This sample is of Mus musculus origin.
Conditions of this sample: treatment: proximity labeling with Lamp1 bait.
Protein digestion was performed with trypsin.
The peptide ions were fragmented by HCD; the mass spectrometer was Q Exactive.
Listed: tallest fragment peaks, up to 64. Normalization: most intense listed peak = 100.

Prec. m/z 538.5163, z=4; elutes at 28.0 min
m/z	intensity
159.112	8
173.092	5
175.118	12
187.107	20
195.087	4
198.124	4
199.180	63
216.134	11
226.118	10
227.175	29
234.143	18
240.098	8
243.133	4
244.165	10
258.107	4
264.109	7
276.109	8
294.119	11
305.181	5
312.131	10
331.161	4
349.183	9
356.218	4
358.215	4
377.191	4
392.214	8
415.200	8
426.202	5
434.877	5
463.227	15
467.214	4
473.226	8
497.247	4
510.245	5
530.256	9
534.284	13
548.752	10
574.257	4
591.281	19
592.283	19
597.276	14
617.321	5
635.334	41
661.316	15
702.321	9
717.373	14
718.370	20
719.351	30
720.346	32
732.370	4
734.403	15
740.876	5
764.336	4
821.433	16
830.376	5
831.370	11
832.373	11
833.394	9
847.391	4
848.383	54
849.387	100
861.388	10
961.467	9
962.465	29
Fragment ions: 234.14 y_2 +SK, 305.18 y_3 +A, 392.21 y_4 +S, 534.28 y_6 +AA, 635.33 y_7 +T, 734.40 y_8 +V, 821.43 y_9 +S, 740.88 y_15++, 312.13 b_3 +SSH, 548.75 b_11++, 597.28 b_12++ +P, 473.23 b_14+++ +HS, 216.13 y_2-H2O, 617.32 y_7-H2O, 717.37 y_8-NH3, 732.37 y_15-NH3++, 294.12 b_3-H2O, 331.16 int. TAAS
Candidates, best first:
#1 SSHGSSKPQEAPHSVTAASASK (99%)
Chemical formula: C88H143N29O34
Calculated monoisotopic mass: 2150.0352 Da
Share of listed intensity explained: 24%
Cleavages seen: 11 of 21
Source protein: Neurobeachin (Nbea, Q9EPN1)
Location: 1487-1508
Precursor neutral mass: 2150.036 Da